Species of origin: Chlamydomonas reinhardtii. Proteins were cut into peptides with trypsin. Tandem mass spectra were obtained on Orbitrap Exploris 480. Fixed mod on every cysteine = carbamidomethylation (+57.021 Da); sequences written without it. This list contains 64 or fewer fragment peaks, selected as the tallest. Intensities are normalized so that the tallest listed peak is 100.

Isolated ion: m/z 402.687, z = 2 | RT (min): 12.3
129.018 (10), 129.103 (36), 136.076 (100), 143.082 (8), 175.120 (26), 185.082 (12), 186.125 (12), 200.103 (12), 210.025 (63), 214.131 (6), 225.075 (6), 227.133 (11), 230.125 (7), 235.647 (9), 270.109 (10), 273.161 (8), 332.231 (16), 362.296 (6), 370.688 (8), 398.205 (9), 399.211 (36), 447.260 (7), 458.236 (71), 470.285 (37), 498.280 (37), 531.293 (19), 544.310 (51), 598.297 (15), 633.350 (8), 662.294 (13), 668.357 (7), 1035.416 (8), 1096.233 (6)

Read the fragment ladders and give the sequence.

The uncharged mass of the precursor at m/z 402.687 (2+) is 803.359 Da.

Stepping through the y ions from the C-terminus, beginning from water plus a proton (19.018):
y1 175.120: +156.102 = R
y 458.236: +283.116 = possibly P + W (order not shown)
y 662.294: +204.058 = possibly G + M(+15.99) (order not shown)
Remaining mass between the last y ion and MH+: 142.07 = tentatively A + A

For the b series, read from the N-terminus and start from a proton (1.007):
b2 143.082: +142.075 = tentatively A + A
b3 200.103: +57.021 = G

b 200.103 plus y 458.236 differs from the neutral mass plus two protons by 147.03 = M(+15.99)

Putting the steps together: [gap 142.075]GM(+15.99)[gap 283.116]R. This is not a full sequence.

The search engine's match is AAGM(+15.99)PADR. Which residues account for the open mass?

- AA: calculated 142.074, observed 142.075
- PAD: calculated 283.117, observed 283.116
The peptide's calculated mass is 803.360 Da.

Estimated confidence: 0.95
Fragment assignments:
* 143.082 = b2+
* 175.120 = y1+
* 200.103 = b3+
* 370.688 = p-CH4SO++
* 458.236 = y4+
* 598.297 = y6-CH4SO+
* 662.294 = y6+
Further peaks fit a co-eluting peptide: GRGQVYPDGKK/3 at m/z 402.22, with b2+ 214.131, y3+ 332.231, b4+ 399.211, y4+ 447.260, b5+ 498.280, y5+ 544.310